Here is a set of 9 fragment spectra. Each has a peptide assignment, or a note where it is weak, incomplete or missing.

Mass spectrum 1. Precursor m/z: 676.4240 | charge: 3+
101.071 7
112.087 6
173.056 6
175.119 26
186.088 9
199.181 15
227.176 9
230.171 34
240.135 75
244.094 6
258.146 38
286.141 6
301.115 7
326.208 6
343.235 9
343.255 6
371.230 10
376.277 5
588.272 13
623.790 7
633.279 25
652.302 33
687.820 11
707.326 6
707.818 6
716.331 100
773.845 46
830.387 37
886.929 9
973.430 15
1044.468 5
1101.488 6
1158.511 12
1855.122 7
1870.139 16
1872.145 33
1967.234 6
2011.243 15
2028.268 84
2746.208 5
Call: [TMT6plex]-LLSEK[TMT6plex]EVHTK[TMT6plex]R
Match confidence: 0.60
Not ruled out: something else (prob. 0.40)
Ion assignments:
m/z 175.12: y1
m/z 343.26: b1
m/z 112.09: imm R-NH3
m/z 230.17: tag ion

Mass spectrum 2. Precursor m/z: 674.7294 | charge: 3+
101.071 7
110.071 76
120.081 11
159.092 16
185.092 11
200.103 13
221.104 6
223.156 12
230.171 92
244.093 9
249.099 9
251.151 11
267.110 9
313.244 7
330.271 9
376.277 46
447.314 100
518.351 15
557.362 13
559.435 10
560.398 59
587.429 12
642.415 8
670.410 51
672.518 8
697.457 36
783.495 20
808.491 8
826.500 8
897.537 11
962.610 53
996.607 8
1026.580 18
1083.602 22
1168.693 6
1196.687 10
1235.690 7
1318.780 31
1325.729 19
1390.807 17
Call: [Acetyl]-AAQK[TMT6plex]INEGLEHLAK[TMT6plex]
Match confidence: 0.99
Species: Homo sapiens; Order not fixed by the main ion series: A1-A2, Q3-K4
Ion assignments:
m/z 376.28: y1
m/z 447.31: y2
m/z 560.40: y3
m/z 697.46: y4
m/z 826.50: y5
m/z 996.61: y7
m/z 185.09: b2
m/z 670.41: b4
m/z 783.50: b5
m/z 897.54: b6
m/z 1026.58: b7
m/z 1083.60: b8
m/z 1196.69: b9
m/z 1325.73: b10
m/z 808.49: y5-H2O
m/z 642.42: a4
m/z 1168.69: a9
m/z 200.10: internal AQ
m/z 223.16: internal HL-CO
m/z 244.09: internal NE
m/z 249.10: internal EH-H2O
m/z 251.15: internal HL
m/z 267.11: internal EH
m/z 557.36: internal AQK[TMT6plex]
m/z 101.07: imm Q
m/z 110.07: imm H
m/z 230.17: tag ion

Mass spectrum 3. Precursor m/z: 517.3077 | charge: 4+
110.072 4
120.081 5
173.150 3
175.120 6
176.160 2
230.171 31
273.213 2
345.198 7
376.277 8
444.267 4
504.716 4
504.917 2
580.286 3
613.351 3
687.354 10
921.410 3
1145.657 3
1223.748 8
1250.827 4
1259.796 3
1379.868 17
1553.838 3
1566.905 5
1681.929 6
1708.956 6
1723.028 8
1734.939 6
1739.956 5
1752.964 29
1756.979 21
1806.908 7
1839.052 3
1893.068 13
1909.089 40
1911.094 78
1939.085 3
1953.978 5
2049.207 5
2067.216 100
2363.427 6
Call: [TMT6plex]-DVQDEC[Carbamidomethyl]K[TMT6plex]K[TMT6plex]K[TMT6plex]
Match confidence: 0.90
Species: Homo sapiens; Order not fixed by the main ion series: Q3-D4, C6-K8
Ion assignments:
m/z 376.28: y1
m/z 1250.83: y4
m/z 1379.87: y5
m/z 345.20: b1
m/z 444.27: b2
m/z 687.35: b4
m/z 230.17: tag ion

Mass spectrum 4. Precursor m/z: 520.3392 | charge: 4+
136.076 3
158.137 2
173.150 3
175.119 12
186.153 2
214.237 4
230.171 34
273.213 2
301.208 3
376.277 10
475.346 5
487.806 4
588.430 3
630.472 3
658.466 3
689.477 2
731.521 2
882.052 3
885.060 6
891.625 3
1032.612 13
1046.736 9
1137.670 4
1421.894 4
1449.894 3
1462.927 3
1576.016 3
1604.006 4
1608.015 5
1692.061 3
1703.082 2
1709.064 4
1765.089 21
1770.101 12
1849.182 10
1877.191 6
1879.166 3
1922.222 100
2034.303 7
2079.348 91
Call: [TMT6plex]-AK[TMT6plex]TGTDK[TMT6plex]TLVK[TMT6plex]
Match confidence: 0.90
Species: Homo sapiens; Order not fixed by the main ion series: T3-D6
Ion assignments:
m/z 376.28: y1
m/z 475.35: y2
m/z 588.43: y3
m/z 689.48: y4
m/z 1046.74: y5
m/z 301.21: b1
m/z 658.47: b2
m/z 1032.61: b6
m/z 1604.01: b9
m/z 1703.08: b10
m/z 273.21: a1
m/z 630.47: a2
m/z 731.52: a3
m/z 1576.02: a9
m/z 230.17: tag ion

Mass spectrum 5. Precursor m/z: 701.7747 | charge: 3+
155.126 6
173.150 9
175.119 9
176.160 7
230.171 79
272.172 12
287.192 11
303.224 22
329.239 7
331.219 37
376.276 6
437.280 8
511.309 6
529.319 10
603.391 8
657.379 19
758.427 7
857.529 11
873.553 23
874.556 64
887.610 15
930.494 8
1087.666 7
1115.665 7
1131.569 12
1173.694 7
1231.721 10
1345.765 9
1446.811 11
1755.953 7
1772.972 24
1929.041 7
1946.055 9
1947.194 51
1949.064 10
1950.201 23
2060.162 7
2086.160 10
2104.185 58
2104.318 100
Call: [TMT6plex]-VNEWK[TMT6plex]TPGK[TMT6plex]K[TMT6plex]
Match confidence: 0.90
Species: Homo sapiens; Order not fixed by the main ion series: N2-K5, P7-K9
Ion assignments:
m/z 376.28: y1
m/z 887.61: y4
m/z 329.24: b1
m/z 1115.67: b5
m/z 1087.67: a5
m/z 230.17: tag ion

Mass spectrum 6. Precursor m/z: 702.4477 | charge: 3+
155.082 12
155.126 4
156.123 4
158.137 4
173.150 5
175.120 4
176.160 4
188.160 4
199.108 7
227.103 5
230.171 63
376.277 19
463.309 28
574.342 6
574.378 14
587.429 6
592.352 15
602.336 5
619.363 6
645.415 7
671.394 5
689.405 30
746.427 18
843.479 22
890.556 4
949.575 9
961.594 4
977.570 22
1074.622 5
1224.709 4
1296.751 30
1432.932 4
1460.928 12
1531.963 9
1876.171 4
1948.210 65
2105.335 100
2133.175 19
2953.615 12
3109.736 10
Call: [TMT6plex]-K[TMT6plex]TAMAAAK[TMT6plex]APTK[TMT6plex]
Match confidence: 0.90
Species: Homo sapiens; Order not fixed by the main ion series: T2-M4, A6-K8, P10-T11
Ion assignments:
m/z 376.28: y1
m/z 574.38: y3
m/z 645.42: y4
m/z 587.43: b1
m/z 890.56: b4
m/z 961.59: b5
m/z 1460.93: b8
m/z 1531.96: b9
m/z 1432.93: a8
m/z 2105.34: prec
m/z 230.17: tag ion

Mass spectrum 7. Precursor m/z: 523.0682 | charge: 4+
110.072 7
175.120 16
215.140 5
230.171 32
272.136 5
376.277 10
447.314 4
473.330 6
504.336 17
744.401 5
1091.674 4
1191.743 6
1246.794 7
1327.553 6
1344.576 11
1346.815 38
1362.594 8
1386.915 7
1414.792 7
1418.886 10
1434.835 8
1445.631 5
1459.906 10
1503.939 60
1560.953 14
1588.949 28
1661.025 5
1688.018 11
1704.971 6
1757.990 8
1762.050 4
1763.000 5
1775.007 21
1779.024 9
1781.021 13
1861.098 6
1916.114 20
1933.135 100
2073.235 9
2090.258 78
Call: [TMT6plex]-MK[TMT6plex]GNK[TMT6plex]VNEVLNR
Match confidence: 0.90
Species: Homo sapiens; Order not fixed by the main ion series: M1-K5, L10-N11
Ion assignments:
m/z 175.12: y1
m/z 744.40: y6
m/z 1246.79: b5
m/z 1459.91: b7
m/z 1588.95: b8
m/z 1688.02: b9
m/z 272.14: y2-NH3
m/z 1560.95: a8
m/z 230.17: tag ion

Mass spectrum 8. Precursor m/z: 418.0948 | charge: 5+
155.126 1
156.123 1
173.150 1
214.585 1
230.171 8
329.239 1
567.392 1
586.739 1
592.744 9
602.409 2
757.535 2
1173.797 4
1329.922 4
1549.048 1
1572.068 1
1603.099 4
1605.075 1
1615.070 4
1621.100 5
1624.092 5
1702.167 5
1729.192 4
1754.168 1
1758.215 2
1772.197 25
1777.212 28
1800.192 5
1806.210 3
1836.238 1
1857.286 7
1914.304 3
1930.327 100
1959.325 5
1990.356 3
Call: [TMT6plex]-VAK[TMT6plex]PK[TMT6plex]K[TMT6plex]AAK[TMT6plex]
Match confidence: 0.90
Species: Homo sapiens; Order not fixed by the main ion series: A2-K3, P4-K9
Ion assignments:
m/z 1329.92: y6
m/z 1758.22: y8
m/z 586.74: y8+++
m/z 329.24: b1
m/z 757.54: b3
m/z 230.17: tag ion

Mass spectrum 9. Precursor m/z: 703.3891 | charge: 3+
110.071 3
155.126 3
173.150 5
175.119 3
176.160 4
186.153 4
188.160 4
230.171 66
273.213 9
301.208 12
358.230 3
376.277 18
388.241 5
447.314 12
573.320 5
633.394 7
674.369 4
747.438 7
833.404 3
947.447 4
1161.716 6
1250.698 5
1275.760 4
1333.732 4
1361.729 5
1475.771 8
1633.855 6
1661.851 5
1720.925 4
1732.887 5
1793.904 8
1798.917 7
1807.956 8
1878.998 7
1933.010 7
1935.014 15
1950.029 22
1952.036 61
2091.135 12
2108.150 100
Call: [TMT6plex]-ASGQEMNGK[TMT6plex]NWAK[TMT6plex]
Match confidence: 0.99
Species: Homo sapiens; Order not fixed by the main ion series: G3-Q4, E5-M6, G8-K9
Ion assignments:
m/z 376.28: y1
m/z 447.31: y2
m/z 633.39: y3
m/z 747.44: y4
m/z 1161.72: y6
m/z 1275.76: y7
m/z 1720.93: y11
m/z 1807.96: y12
m/z 301.21: b1
m/z 388.24: b2
m/z 573.32: b4
m/z 833.40: b6
m/z 947.45: b7
m/z 1361.73: b9
m/z 1475.77: b10
m/z 1661.85: b11
m/z 1732.89: b12
m/z 273.21: a1
m/z 1333.73: a9
m/z 1633.86: a11
m/z 2108.15: prec
m/z 230.17: tag ion

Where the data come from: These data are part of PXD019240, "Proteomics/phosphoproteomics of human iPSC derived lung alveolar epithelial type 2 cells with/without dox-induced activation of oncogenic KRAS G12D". Source species: Homo sapiens. Digestion protease: trypsin. Instrument for these spectra: Q Exactive HF-X. The software merged each recognised isotope cluster into one peak at charge 1.